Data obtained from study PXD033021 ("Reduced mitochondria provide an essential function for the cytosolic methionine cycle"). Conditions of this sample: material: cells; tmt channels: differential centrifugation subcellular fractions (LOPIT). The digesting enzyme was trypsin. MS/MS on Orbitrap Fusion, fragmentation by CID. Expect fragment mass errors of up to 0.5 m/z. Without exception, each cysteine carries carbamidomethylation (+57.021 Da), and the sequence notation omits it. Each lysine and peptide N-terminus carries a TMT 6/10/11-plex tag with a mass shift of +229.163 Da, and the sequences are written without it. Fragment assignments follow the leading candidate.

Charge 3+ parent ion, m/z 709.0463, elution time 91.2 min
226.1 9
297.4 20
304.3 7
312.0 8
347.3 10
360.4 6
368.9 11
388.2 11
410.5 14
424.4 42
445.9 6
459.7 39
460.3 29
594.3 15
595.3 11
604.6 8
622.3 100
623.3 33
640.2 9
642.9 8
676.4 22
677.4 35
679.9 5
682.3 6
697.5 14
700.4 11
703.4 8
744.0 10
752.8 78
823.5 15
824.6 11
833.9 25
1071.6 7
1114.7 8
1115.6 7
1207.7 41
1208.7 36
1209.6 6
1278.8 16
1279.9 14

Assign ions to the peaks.
347.3 is y3, 460.3 is y4, 676.4 is y6, 823.5 is y7, 1207.7 is y11, 604.6 is y11++, 1278.8 is y12, 640.2 is y12++, 752.8 is y14++, 388.2 is b2, 622.3 is b4, 312.0 is b4++, 424.4 is b6++, 459.7 is b7++, 833.9 is b14++, 642.9 is b11-H2O++, 703.4 is precursor-H2O+++, 623.3 is b4 isotope, 1208.7 is y11 isotope, 1279.9 is y12 isotope

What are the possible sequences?
SAPHPQAPTSVFTDIATR (prob. 99%)